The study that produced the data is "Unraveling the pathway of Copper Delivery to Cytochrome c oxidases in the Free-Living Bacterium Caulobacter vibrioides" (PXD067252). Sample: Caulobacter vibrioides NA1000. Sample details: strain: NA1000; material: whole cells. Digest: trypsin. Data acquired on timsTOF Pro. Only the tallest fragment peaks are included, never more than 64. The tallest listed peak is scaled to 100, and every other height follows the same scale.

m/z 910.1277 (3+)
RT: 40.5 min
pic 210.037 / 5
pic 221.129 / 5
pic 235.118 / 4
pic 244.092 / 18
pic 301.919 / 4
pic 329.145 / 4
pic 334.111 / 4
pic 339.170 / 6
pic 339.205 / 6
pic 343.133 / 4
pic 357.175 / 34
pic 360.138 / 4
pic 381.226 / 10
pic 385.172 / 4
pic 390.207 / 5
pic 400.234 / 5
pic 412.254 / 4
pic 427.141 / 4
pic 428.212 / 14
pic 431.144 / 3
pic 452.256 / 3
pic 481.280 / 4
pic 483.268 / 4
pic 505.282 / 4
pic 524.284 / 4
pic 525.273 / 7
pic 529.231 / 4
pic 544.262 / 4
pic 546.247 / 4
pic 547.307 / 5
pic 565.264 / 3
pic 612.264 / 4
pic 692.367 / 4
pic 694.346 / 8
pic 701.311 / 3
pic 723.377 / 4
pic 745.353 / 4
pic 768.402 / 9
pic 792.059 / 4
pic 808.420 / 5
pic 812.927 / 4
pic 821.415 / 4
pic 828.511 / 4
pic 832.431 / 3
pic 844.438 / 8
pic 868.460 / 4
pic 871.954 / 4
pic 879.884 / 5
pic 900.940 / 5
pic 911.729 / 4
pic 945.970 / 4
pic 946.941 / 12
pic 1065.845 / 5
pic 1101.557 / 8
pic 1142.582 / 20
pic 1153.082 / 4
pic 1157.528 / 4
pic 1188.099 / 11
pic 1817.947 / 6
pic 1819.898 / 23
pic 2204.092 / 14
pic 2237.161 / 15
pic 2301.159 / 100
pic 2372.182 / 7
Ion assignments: y3 (381.23) | y4 (452.26) | y20 (2204.09) | y21 (2301.16) | y22 (2372.18) | b2 (244.09) | b3 (357.18) | b4 (428.21) | b5 (525.27) | b7 (723.38) | y21-CH4SO (2237.16) | y21-NH3++ (1142.58) | b3-H2O (339.17) | internal PH (235.12)
Best candidate: DQIAPPTINLDNPDVEVAM[Oxidation]NLAPHK 90%
Share of listed intensity explained: 50%
Cleavages seen: 7 of 24
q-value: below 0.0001
Protein's organism: Caulobacter vibrioides
Observed mass: 2727.361 Da
Order not shown by the fragments: D1-Q2, P6-T7, I8-L21, P23-K25